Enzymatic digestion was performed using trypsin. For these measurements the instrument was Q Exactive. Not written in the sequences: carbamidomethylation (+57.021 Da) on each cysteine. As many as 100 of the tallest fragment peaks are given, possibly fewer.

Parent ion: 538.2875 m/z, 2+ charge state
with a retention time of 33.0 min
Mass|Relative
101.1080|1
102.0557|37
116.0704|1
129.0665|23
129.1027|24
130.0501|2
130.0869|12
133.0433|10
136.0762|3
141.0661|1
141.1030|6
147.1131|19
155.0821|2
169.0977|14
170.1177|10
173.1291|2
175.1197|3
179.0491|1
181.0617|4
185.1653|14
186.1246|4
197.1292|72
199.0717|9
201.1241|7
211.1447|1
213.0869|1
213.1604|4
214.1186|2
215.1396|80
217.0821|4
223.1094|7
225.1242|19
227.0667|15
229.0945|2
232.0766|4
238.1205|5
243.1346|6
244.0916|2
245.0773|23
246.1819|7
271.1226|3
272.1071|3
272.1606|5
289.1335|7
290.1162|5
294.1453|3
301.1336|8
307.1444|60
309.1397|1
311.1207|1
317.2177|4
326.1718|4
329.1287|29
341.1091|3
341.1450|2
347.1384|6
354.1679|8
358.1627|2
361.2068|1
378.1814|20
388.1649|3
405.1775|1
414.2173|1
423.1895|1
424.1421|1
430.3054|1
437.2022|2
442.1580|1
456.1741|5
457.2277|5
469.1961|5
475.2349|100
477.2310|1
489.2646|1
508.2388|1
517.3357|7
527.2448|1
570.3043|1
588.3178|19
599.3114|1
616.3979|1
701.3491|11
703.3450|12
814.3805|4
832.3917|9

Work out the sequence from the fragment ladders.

Precursor (2+) at m/z 538.2875: neutral mass 1074.560 Da.

y series, read from the C-terminus, starting from water plus a proton (19.018):
y1 147.1131: +128.0953 = K
y2 246.1819: +99.0688 = V
y3 317.2177: +71.0358 = A
y4 430.3054: +113.0877 = L/I
y5 517.3357: +87.0303 = S
y6 616.3979: +99.0622 = V
MH+ - last y ion: 459.17 = unidentified residues

These steps get as far as [459.17]VSLAVK, leaving the gaps open. I and L are not distinguished.

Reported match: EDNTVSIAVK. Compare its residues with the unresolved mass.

459.17 Da is EDNT, whose residues add up to 459.160.
The peptide's calculated mass is 1074.556 Da.

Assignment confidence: 99%
What each peak is: a1 (102.0557), y1-H2O (129.1027), b2 (245.0773), y1 (147.1131), b2-H2O (227.0667), y1-NH3 (130.0869), y5 (517.3357), y2 (246.1819), y3 (317.2177), a2 (217.0821), b3-H2O (341.1091), y4 (430.3054), b4-H2O (442.1580), y6 (616.3979), imm(K) (101.1080)
Likely co-fragmented peptide: EIEDLPACK, 2+, precursor 537.76. Ions: b2 (243.1346), y2 (307.1444), y3 (378.1814), y4 (475.2349), y5 (588.3178), y6 (703.3450), y7 (832.3917)